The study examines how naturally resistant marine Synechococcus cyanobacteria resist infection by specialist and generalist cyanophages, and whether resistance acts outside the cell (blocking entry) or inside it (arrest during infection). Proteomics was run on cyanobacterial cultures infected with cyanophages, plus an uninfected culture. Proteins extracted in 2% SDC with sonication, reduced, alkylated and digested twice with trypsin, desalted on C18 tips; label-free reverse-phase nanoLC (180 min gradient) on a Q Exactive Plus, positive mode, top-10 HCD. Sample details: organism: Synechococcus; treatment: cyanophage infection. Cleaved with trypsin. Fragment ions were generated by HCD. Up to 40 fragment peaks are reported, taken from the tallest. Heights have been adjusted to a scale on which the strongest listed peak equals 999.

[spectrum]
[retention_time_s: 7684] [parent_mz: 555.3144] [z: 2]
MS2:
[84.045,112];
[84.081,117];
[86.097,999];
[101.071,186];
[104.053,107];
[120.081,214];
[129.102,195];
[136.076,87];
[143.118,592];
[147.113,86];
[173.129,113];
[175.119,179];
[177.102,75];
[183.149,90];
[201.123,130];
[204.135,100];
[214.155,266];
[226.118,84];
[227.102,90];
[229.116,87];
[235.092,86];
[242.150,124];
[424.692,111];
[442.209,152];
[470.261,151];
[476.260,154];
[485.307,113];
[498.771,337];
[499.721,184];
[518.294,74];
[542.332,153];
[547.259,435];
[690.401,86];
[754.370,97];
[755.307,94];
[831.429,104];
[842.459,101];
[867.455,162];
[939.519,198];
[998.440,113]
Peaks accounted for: 84.045 -> immonium E-H2O | 84.081 -> immonium K-NH3 | 86.097 -> immonium L/I | 101.071 -> immonium Q | 129.102 -> y1-H2O | 143.118 -> a1 | 147.113 -> y1 | 470.261 -> y8++ | 485.307 -> y4 | 842.459 -> y7 | 939.519 -> y8
Call: (cam)-LPEDLPQIK
Match confidence: 75%
Lower-ranked matches: none found
Observed mass: 1108.614 Da